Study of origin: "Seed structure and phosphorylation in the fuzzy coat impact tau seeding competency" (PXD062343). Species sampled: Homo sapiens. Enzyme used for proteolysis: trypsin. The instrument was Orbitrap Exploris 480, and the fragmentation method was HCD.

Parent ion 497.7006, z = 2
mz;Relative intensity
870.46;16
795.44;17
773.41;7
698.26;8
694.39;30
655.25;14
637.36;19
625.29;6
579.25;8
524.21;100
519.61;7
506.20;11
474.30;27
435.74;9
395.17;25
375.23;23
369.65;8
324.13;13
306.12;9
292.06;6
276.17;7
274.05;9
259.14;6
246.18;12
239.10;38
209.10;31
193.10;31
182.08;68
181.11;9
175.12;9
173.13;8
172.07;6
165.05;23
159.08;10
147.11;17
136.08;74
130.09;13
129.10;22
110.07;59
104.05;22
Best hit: HADAEMTGY
Estimated probability: 0.99
Mods: none
Molecular formula: C41H59N11O16S
Calculated mass: 993.3862 Da
Precursor mass error: +0.5 ppm
Share of listed intensity explained: 59%
Bonds covered: 7 of 8
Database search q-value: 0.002
Source protein: Mitogen-activated protein kinase 13 (MAPK13, O15264)
Protein positions: 174-182
Protein's organism: Homo sapiens
Residues whose order the peaks leave open: H1-A2
Interpreted peaks:
104.05,imm(M)
110.07,imm(H)
136.08,imm(Y)
159.08,int(TG)
181.11,a2
182.08,y1
209.10,b2
239.10,y2
306.12,b3-H2O
324.13,b3
369.65,b7-H2O++
395.17,b4
506.20,b5-H2O
524.21,b5
655.25,b6